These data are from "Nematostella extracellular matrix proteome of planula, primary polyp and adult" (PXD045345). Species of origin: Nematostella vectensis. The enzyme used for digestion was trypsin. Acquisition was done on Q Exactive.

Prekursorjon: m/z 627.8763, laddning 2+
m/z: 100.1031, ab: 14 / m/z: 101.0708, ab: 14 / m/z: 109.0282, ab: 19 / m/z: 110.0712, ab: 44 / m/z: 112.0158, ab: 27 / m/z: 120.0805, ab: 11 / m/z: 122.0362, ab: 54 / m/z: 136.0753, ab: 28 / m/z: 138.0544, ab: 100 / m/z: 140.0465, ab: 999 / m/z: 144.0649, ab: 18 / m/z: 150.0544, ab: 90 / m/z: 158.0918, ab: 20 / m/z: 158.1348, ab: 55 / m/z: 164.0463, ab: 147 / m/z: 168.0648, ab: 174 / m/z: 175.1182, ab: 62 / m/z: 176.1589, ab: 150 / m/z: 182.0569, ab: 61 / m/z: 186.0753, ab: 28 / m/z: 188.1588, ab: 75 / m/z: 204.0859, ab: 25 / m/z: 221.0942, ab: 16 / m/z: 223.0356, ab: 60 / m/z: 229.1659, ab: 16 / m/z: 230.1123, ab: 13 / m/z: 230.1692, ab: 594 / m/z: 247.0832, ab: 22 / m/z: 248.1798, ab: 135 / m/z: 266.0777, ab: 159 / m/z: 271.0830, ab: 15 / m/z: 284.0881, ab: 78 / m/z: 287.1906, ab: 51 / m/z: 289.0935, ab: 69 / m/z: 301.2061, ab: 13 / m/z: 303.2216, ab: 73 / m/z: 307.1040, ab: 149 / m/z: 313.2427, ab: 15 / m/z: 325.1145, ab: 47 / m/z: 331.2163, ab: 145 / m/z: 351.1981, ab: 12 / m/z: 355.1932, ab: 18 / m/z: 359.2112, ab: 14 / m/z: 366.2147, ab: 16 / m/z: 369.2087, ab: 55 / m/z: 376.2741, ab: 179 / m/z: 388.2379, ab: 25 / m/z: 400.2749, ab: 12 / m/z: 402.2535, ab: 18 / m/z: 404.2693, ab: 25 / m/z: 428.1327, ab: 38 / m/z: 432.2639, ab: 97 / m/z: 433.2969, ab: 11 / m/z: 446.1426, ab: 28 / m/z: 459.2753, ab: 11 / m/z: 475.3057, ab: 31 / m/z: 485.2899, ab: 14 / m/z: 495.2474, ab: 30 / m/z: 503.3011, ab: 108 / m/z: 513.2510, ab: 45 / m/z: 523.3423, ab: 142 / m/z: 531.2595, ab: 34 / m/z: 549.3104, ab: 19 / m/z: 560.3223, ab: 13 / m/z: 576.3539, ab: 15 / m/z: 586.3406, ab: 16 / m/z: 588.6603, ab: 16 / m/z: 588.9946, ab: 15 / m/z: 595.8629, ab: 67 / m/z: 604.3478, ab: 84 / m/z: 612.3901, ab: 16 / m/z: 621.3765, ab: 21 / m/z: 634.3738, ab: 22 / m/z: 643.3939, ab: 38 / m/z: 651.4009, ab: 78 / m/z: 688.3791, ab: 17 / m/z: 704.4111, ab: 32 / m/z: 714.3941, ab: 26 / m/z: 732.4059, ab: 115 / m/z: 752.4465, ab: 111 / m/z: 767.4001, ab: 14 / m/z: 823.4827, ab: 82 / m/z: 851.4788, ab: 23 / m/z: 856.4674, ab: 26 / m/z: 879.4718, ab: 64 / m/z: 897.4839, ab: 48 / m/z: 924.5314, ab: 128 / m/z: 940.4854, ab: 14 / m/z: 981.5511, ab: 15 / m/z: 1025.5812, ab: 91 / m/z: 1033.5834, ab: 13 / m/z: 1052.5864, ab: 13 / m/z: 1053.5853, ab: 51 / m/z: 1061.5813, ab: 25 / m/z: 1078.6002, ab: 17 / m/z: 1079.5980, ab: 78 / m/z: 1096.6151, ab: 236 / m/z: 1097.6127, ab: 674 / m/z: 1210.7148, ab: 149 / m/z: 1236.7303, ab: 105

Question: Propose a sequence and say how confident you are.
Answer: [TMT6plex]-TTATQFK[TMT6plex], 99%

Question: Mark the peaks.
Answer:
tag ion 230.1692
y1 376.2741
b1 331.2163
y2 523.3423
y6 924.5314
b5 732.4059
y4 752.4465
b3 503.3011
b2 432.2639
b4 604.3478
y5 823.4827
y3 651.4009
a1 303.2216
b6 879.4718
a5 704.4111
a3 475.3057
b5-H2O 714.3941
a2 404.2693
a6 851.4788
y3-NH3 634.3738
b4-H2O 586.3406
a4 576.3539
b3-H2O 485.2899
Q immonium 101.0708
F immonium 120.0805

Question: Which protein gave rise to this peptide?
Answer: Uncharacterized protein (NEMVEDRAFT_v1g177548, A7RGF6), residues 574 to 580.